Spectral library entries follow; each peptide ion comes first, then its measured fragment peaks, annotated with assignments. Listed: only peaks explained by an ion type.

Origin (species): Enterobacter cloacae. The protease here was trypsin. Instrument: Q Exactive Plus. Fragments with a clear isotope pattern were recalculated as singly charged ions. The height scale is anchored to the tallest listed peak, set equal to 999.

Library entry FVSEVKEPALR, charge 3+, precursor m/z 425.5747
    102.056;49 = E immonium
    120.081;999 = F immonium
    157.134;135 = internal-AL-28
    158.093;18 = y1-17
    159.113;34 = internal-VS-28
    175.120;184 = y1
    185.129;41 = internal-AL
    187.109;27 = internal-VS
    189.088;66 = internal-SE-28
    217.082;191 = internal-SE
    219.150;328 = a2
    228.171;52 = internal-VK
    228.651;20 = y4^2+
    247.145;54 = b2
    298.141;35 = internal-EPA
    316.152;37 = internal-VSE
    456.295;399 = y4
    505.784;24 = y9-18^2+
    567.327;40 = y5-18
    585.337;273 = y5
    713.431;327 = y6
    812.502;150 = y7
    923.528;30 = y8-18
    1028.575;295 = y9
    1127.639;84 = y10
Probability correct: 99%

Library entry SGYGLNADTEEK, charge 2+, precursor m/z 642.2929
    117.066;16 = a2
    129.103;80 = y1-18
    130.087;18 = y1-17
    136.076;999 = Y immonium
    143.118;34 = internal-GL-28
    145.061;47 = b2
    147.113;60 = y1
    171.114;15 = internal-GL
    193.097;103 = internal-GY-28
    221.093;101 = internal-GY
    258.145;69 = y2-18
    276.155;83 = y2
    278.114;14 = internal-GYG
    285.156;13 = internal-GLN
    290.114;31 = b3-18
    308.125;50 = b3
    334.178;12 = internal-YGL
    337.151;23 = a4
    347.135;42 = b4-18
    365.147;103 = b4
    387.188;35 = y3-18
    405.200;39 = y3
    450.234;63 = a5
    460.218;17 = y8^2+
    478.231;21 = b5
    506.247;109 = y4
    589.774;15 = y11-18^2+
    621.271;86 = y5
    633.285;31 = precursor-18^2+
    692.309;212 = y6
    789.324;28 = y7-17
    806.355;489 = y7
    919.433;166 = y8
    959.430;38 = y9-17
    976.458;539 = y9
    1139.526;20 = y10
Probability correct: 99%

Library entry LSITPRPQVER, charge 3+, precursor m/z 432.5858
    102.056;28 = E immonium
    158.093;28 = y1-17
    173.129;172 = a2
    175.119;214 = y1
    187.145;35 = internal-IT-28
    201.124;110 = b2
    215.140;30 = internal-IT
    628.346;99 = y5
    864.471;91 = y7-17
    881.496;348 = y7
    965.519;45 = y8-17
    982.546;297 = y8
    1077.627;59 = y9-18
    1095.630;531 = y9
    1164.652;94 = y10-18
    1182.661;999 = y10
Probability correct: 99%

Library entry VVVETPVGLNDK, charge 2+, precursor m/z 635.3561
    129.103;118 = y1-18
    147.113;51 = y1
    157.098;84 = internal-VG
    169.134;59 = internal-PV-28
    171.114;53 = internal-GL
    171.150;933 = a2
    181.097;41 = internal-TP-18
    197.129;59 = internal-PV
    199.109;70 = internal-TP
    199.145;832 = b2
    201.124;104 = internal-VE-28
    229.119;252 = internal-VE
    270.182;94 = internal-VGL
    298.177;43 = internal-TPV
    298.213;128 = b3
    312.155;57 = internal-VET-18
    328.188;49 = internal-VVE
    330.167;112 = internal-VET
    376.183;135 = y3
    427.260;39 = b4
    429.237;54 = internal-VVET
    489.268;42 = y4
    546.290;308 = y5
    596.304;66 = internal-PVGLND
    645.361;44 = y6
    725.388;60 = y7-17
    742.411;999 = y7
    825.447;71 = y8-18
    843.459;530 = y8
    954.490;124 = y9-18
    972.500;235 = y9
    1053.559;92 = y10-18
    1071.571;647 = y10
Probability correct: 99%